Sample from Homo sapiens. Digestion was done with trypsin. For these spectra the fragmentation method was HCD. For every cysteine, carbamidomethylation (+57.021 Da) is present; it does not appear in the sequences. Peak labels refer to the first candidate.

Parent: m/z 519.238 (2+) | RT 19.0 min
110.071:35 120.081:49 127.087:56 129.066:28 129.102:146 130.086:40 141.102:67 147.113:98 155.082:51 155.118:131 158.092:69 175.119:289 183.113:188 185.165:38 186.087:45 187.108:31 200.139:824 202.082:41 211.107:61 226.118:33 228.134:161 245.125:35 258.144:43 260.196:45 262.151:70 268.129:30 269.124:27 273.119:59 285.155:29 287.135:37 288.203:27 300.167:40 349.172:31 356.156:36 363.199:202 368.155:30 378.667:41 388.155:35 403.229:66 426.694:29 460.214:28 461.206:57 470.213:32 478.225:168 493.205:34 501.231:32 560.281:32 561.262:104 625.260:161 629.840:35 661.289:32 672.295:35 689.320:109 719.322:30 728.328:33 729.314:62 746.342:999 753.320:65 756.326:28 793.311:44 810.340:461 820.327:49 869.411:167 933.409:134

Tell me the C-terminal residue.
R, arginine.

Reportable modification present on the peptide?
Yes, specifically oxidation on M5.

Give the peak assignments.
158.092 = y1-NH3 | 175.119 = y1 | 186.087 = int GQ | 200.139 = a2 | 211.107 = b2-NH3 | 228.134 = b2 | 245.125 = y2-NH3 | 262.151 = y2 | 268.129 = b3-NH3 | 285.155 = b3 | 363.199 = y3 | 368.155 = y6-H2O^2+ | 460.214 = y4-H2O | 478.225 = y4 | 561.262 = y5-CH4SO | 625.260 = y5 | 689.320 = y6-CH4SO | 746.342 = y7-CH4SO | 753.320 = y6 | 793.311 = y7-NH3 | 810.340 = y7

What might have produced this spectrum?
NLGQM(ox)DTSR 0.99

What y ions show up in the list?
y1, y2, y3, y4, y5, y6 and y7.

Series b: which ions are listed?
b2 and b3.